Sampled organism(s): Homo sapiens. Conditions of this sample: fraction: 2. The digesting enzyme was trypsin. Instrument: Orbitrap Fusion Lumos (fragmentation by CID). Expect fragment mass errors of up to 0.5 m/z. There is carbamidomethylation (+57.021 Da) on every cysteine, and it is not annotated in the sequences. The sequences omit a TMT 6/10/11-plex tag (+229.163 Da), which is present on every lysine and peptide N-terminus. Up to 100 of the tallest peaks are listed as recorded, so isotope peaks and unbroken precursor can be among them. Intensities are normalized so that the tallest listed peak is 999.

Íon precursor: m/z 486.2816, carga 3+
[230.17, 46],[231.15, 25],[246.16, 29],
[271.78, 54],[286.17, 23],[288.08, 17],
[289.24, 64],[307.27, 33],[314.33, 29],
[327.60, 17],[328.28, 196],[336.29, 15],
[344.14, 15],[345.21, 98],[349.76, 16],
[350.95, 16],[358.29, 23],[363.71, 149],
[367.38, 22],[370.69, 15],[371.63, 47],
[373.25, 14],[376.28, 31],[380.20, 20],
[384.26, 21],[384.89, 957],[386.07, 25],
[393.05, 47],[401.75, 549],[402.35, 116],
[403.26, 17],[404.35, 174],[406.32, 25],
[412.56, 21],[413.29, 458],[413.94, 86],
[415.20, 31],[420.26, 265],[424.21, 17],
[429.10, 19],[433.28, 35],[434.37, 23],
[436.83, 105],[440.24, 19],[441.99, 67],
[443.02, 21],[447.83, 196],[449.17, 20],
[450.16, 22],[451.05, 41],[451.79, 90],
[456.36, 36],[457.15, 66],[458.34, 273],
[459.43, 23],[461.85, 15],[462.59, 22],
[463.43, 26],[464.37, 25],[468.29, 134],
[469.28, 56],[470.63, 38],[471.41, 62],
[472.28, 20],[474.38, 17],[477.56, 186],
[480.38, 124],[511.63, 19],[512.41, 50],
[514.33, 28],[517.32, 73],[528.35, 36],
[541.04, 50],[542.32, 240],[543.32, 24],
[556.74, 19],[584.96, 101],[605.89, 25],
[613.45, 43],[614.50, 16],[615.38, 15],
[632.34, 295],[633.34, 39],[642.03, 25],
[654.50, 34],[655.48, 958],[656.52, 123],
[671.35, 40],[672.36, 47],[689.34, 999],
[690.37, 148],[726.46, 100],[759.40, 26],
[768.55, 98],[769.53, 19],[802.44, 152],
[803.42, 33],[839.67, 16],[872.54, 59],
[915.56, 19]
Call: QLAIIGDDINR
Confidence in the match: firm, 99%
Modifications: only the fixed ones
Calculated mass: 1455.8248 Da
Mass error: -1.3 ppm
Matched intensity: 67%
Bonds covered: 9 of 10
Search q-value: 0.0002
Protein: Bcl-2 homologous antagonist/killer (BAK1, Q16611)
Protein positions: 77-87
Measured neutral mass: 1455.823 Da
Residues the ladder does not order: N10-R11
Identified fragments: 289.24 -> y2; 328.28 -> b4^2; 345.21 -> y6^2; 358.29 -> b1; 384.89 -> b5^2; 401.75 -> y7^2; 402.35 -> y3; 403.26 -> y3 M+1; 404.35 -> b6-H2O^2; 413.29 -> b6^2; 458.34 -> y8^2; 471.41 -> b2; 472.28 -> b2 M+1; 480.38 -> prec-H2O^3; 517.32 -> y4; 542.32 -> b3; 543.32 -> b3 M+1; 584.96 -> b9^2; 632.34 -> y5; 633.34 -> y5 M+1; 655.48 -> b4; 656.52 -> b4 M+1; 689.34 -> y6; 690.37 -> y6 M+1; 768.55 -> b5; 769.53 -> b5 M+1; 802.44 -> y7; 803.42 -> y7 M+1; 915.56 -> y8